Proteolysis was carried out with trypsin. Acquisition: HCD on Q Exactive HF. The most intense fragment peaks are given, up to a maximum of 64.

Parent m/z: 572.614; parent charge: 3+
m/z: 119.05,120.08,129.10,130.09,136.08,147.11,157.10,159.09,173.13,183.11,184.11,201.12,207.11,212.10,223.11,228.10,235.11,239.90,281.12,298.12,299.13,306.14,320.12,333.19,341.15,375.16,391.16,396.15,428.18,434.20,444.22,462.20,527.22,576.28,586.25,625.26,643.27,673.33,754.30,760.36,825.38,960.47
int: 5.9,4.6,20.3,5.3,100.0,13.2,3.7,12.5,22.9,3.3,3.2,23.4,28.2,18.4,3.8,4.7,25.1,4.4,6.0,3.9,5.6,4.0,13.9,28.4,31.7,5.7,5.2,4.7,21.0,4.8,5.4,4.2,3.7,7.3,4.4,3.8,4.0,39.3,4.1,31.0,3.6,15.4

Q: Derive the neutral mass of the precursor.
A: 1714.820 Da, calculated as (m/z − 1.00728) × 3.

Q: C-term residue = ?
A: Lysine, K.

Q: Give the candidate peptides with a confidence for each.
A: YAASSYLSLSPNEWK
Confidence: 99%

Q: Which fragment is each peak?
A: 129.10 [y1-H2O], 130.09 [y1-NH3], 136.08 [immonium Y], 147.11 [y1], 159.09 [immonium W], 173.13 [int. LS-CO], 183.11 [int. LS-H2O], 184.11 [int. PN-CO], 201.12 [int. LS], 207.11 [a2], 212.10 [int. PN], 223.11 [y3-NH3^2+], 235.11 [b2], 281.12 [int. SPN-H2O], 299.13 [int. SPN], 306.14 [b3], 333.19 [y2], 341.15 [int. PNE], 375.16 [b4-H2O], 428.18 [int. SPNE], 444.22 [y3-H2O], 462.20 [b5-H2O], 576.28 [y4], 625.26 [b6-H2O], 643.27 [b6], 673.33 [y5], 760.36 [y6], 825.38 [b8-H2O], 960.47 [y8]

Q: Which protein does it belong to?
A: Ig-like domain-containing protein (A0ABI7XRD6), residues 66 to 80; number of other genes with the same peptide: 17.

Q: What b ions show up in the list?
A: b2, b3 and b6.

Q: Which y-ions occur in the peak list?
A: y1, y2, y4, y5, y6 and y8.